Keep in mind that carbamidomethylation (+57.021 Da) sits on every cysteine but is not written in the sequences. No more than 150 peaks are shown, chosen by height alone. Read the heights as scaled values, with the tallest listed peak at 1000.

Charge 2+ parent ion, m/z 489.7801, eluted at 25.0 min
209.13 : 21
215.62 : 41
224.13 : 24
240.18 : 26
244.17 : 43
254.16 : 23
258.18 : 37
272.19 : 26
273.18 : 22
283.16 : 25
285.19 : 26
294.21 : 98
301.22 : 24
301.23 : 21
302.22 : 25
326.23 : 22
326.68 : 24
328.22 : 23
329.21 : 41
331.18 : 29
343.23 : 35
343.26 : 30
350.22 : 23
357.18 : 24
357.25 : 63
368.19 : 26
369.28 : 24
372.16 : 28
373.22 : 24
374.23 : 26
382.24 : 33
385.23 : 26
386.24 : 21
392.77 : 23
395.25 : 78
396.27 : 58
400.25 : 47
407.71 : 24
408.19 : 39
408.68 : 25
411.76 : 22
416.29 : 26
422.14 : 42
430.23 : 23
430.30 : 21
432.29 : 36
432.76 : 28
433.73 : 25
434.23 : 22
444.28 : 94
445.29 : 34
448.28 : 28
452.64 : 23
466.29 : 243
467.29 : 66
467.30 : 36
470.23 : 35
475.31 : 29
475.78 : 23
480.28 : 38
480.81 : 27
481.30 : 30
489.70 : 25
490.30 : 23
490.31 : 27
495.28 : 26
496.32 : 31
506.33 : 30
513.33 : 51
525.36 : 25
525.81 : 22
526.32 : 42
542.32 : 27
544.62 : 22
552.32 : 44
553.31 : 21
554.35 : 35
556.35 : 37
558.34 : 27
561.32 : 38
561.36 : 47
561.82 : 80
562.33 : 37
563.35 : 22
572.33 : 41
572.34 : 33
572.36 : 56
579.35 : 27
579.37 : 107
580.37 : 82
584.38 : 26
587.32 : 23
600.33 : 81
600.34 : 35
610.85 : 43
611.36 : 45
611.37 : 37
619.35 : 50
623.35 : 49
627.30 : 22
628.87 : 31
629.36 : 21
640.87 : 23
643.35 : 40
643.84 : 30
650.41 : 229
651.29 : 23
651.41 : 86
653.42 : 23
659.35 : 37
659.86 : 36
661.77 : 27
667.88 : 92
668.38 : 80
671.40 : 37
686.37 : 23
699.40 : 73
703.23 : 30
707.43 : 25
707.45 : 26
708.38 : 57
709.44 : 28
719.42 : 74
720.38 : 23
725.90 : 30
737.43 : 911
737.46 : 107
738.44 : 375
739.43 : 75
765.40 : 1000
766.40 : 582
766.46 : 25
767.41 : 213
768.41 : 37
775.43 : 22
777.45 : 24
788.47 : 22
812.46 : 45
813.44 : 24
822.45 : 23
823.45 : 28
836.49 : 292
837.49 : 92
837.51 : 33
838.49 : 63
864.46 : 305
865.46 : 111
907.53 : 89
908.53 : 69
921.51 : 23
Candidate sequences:
* AAVSAIATKF (fairly confident)
Modifications: none | Theoretical neutral mass: 977.5546 Da | Mass error: -9.1 ppm | Bond coverage: 8 of 9 | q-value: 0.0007 | Protein's organism: Homo sapiens | Observed mass: 977.546 Da | Specificity: one end was not made by the enzyme
Labelled peaks:
y2 +KF: 294.21
y3 +T: 395.25
y4 +A: 466.29
y5 +I: 579.37
y6 +A: 650.41
y7 +S: 737.43
y8 +V: 836.49
y9 +A: 907.53
b4: 329.21
b5 +A: 400.25
b6 +I: 513.33
b7 +A: 584.38
b3-H2O: 224.13
b5-H2O: 382.24
b6-H2O: 495.28
a4: 301.22
y4 M+1: 467.29
y6 M+1: 651.29
y8 M+1: 837.49

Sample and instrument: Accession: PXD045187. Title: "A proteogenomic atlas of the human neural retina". Species: Homo sapiens. The sample: material: neural retina; clinical group: healthy (no visual impairment). Digested with chymotrypsin. Acquisition was done on timsTOF Pro 2. Fragment tolerance: 0.5 m/z.